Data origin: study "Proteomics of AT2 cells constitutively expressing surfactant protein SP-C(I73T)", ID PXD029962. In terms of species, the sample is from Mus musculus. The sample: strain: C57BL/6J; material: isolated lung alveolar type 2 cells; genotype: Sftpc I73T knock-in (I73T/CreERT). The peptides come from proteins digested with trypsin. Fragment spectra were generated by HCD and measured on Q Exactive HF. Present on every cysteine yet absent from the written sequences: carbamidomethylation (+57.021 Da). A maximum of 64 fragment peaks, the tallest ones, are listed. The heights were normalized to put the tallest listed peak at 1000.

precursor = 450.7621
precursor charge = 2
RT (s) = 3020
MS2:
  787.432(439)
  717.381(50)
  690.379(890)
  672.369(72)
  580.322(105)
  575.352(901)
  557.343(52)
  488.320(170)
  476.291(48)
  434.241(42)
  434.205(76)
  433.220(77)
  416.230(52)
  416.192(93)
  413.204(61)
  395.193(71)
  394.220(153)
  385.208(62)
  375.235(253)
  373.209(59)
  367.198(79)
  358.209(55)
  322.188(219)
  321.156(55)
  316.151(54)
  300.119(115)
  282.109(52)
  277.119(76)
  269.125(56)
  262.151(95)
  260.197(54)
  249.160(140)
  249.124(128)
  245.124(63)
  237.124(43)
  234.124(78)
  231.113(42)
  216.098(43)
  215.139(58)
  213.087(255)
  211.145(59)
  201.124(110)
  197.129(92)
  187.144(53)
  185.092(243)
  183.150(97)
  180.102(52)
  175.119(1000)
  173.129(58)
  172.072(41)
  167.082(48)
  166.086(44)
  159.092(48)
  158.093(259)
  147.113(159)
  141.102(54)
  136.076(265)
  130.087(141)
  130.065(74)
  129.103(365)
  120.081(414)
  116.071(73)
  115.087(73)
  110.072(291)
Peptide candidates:
* IPDSIISR, probability 0.99
Calculated monoisotopic mass: 899.5076 Da; Mass error: +2.2 ppm; Bonds covered: 7 of 7; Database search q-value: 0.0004
Peaks accounted for: y(1)-NH3 at 158.093, int SI-CO at 173.129, y(1) at 175.119, a(2) at 183.150, int PD-CO at 185.092, int SI at 201.124, b(2) at 211.145, int PD at 213.087, y(2)-NH3 at 245.124, y(2) at 262.151, int PDS-H2O at 282.109, int PDS at 300.119, int DSI at 316.151, y(3)-NH3 at 358.209, y(3) at 375.235, a(4) at 385.208, y(7)++ at 394.220, b(4)-H2O at 395.193, b(4) at 413.204, y(4) at 488.320, y(5)-H2O at 557.343, y(5) at 575.352, y(6)-H2O at 672.369, y(6) at 690.379, y(7) at 787.432